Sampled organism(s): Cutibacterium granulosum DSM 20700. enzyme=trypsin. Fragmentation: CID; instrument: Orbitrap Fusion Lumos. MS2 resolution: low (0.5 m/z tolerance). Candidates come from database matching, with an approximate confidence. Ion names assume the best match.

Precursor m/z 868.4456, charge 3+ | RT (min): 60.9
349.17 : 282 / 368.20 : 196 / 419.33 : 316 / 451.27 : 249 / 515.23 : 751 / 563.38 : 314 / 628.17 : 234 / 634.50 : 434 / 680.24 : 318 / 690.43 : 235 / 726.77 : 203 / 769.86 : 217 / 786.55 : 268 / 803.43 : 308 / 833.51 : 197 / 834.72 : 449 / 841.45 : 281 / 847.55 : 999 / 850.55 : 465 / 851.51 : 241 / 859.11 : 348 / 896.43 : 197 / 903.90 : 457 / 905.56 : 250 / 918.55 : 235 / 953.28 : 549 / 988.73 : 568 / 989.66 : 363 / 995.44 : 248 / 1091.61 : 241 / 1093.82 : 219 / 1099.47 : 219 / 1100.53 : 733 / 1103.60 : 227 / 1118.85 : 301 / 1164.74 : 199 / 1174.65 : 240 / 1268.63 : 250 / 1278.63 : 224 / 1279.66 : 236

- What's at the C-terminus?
  Arginine, R.

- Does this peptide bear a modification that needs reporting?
  Yes, as follows: cyclisation to pyroglutamate on the N-terminus and oxidation on M5.

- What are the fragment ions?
  419.33 y(3) +MIR, 690.43 y(6) +GVD, 803.43 y(7) +L, 1100.53 y(10) +PAE, 1268.63 y(12) +PA, 834.72 y(15)(2+) +RPF, 903.90 y(16)(2+) +H, 953.28 y(17)(2+) +V, 988.73 y(18)(2+) +A, 1118.85 y(20)(2+) +M[Oxidation]I, 368.20 b(4), 515.23 b(5) +M[Oxidation], 628.17 b(6) +I, 1091.61 b(10), 786.55 y(7)-17, 918.55 b(9)-17

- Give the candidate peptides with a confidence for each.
  [Gln->pyro-Glu]-QAGQM[Oxidation]IAVHRPFPAPAELGVDMIR
Conf.: 0.99

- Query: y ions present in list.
  y3, y6, y7, y10, y12, y15, y16, y17, y18 and y20.